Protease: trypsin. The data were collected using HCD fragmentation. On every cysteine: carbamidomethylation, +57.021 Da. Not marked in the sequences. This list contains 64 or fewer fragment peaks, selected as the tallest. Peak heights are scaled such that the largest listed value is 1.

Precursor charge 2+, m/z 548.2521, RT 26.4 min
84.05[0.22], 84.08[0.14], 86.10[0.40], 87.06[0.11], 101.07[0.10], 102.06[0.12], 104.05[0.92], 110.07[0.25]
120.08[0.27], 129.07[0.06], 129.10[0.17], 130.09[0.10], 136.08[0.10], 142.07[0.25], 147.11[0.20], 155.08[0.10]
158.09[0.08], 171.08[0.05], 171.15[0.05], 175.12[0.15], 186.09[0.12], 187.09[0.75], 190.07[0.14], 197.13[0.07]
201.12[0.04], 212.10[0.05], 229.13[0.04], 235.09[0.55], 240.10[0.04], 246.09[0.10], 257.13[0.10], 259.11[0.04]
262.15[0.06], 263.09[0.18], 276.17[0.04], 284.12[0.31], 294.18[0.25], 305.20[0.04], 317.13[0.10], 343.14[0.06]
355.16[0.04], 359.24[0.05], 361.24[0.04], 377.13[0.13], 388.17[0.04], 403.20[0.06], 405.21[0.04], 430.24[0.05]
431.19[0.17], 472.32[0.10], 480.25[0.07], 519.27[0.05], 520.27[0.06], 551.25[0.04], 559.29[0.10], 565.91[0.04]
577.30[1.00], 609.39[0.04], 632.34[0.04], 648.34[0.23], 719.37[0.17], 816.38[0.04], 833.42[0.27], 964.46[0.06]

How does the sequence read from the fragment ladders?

For precursor m/z 548.2521 and charge 2+: neutral mass 1094.490 Da.

Take water plus a proton (19.018) as the start and read the y series from the C-terminus:
y1 147.11: +128.09 = K
y2 294.18: +147.07 = F
y ion 480.25: +186.07 = a gap that could be W, or A + D, or E + G
y ion 577.30: +97.05 = P
y ion 648.34: +71.04 = A
y ion 719.37: +71.03 = A
y ion 833.42: +114.05 = N
y ion 964.46: +131.04 = M
What remains between the final y ion and the whole peptide (MH+)? 131.04 = M

b ladder as read from the N-terminus, with a proton (1.007) as the base:
b2 263.09: +262.08 = a gap that could be D + F, or M + M
b3 377.13: +114.04 = N

Sequence with mass gaps: MMNAAP[186.07]FK.

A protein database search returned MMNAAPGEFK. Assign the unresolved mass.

186.07 Da is GE, whose residues add up to 186.064.
Peptide mass: 1094.489 Da (calculated).

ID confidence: 0.99
Fragment annotation: 84.05 imm(E-H2O), 84.08 imm(K-NH3), 87.06 imm(N), 102.06 imm(E), 104.05 imm(M), 120.08 imm(F), 129.10 y_1-H2O, 130.09 y_1-NH3, 147.11 y_1, 155.08 internal PG, 158.09 internal NA-CO, 186.09 internal NA, 235.09 a_2, 246.09 internal MN, 257.13 internal NAA, 263.09 b_2, 276.17 y_2-H2O, 284.12 internal PGE, 294.18 y_2, 317.13 internal MNA, 355.16 internal APGE, 377.13 b_3, 388.17 internal MNAA, 405.21 y_3-H2O, 431.19 internal PGEF, 480.25 y_4, 559.29 y_5-H2O, 577.30 y_5, 648.34 y_6, 719.37 y_7, 816.38 y_8-NH3, 833.42 y_8, 964.46 y_9